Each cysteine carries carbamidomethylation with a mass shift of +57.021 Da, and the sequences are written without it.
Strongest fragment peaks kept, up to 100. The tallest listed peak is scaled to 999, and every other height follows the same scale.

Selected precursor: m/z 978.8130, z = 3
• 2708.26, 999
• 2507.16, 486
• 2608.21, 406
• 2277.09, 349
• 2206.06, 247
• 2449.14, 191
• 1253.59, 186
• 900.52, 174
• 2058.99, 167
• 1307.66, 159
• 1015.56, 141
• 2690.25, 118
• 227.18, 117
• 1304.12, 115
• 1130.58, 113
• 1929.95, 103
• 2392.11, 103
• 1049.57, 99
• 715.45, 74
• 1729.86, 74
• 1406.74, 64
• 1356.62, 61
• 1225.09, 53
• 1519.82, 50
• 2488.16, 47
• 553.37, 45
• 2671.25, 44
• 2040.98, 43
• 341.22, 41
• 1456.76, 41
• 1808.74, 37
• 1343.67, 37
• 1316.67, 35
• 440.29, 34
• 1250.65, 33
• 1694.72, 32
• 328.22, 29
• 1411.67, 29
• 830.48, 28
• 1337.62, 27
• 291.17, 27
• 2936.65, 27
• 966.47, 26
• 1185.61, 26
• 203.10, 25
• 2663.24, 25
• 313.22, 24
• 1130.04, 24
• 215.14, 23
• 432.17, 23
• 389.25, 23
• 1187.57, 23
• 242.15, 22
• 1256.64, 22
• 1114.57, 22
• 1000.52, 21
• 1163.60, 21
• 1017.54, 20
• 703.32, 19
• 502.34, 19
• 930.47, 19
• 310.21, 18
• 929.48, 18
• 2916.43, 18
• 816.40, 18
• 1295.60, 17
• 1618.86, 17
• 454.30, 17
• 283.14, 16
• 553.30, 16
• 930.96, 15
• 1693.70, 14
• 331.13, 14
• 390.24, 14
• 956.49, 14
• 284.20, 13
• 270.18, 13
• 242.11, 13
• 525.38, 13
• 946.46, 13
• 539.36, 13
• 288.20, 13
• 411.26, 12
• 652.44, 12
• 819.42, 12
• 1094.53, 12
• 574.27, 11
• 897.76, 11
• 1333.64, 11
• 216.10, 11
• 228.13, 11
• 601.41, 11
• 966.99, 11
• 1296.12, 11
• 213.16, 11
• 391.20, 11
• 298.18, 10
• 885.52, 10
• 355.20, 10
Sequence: LITTGGDAFEAEREQWN(deam)DANNVLTIR, toss-up, 50% / LITTGGDAFEAEREQWN(deam)DANNVLTLR, toss-up, 50%
These differ only by I and L, which have the same mass.
Fragment annotation (best match):
internal TT 203.10
internal VL 213.16
internal IT 215.14
internal TGG 216.10
b2 227.18
y2 288.20
b3-H2O 310.21
b3 328.22
internal TGGD 331.13
y3 389.25
b4-H2O 411.26
y4 502.34
y5 601.41
y6 715.45
y8 900.52
y9 1015.56
y18-H2O^2+ 1094.53
y19-H2O^2+ 1130.04
y10 1130.58
b12-H2O 1187.57
y21^2+ 1225.09
y22^2+ 1253.59
y23-NH3^2+ 1295.60
y23^2+ 1304.12
y11 1316.67
b13-H2O 1343.67
y14 1729.86
y16 1929.95
y17-H2O 2040.98
y17 2058.99
y18 2206.06
y19 2277.09
y20 2392.11
y21 2449.14
y22-H2O 2488.16
y24-H2O 2690.25
y24 2708.26

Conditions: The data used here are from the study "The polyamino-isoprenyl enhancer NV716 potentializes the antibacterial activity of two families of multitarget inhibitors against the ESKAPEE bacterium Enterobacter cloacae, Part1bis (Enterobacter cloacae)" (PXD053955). The sample derives from Enterobacter cloacae. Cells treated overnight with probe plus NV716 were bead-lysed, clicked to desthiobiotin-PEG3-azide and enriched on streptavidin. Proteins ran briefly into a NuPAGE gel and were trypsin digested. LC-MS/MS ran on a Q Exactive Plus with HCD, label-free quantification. Sample conditions: strain: ATCC 23355; material: cell lysate; extract: streptavidin enrichment of click-labelled proteins. Digestion enzyme: trypsin. Source instrument: Q Exactive Plus. Charge deconvolution was applied to those fragments whose charge was readable.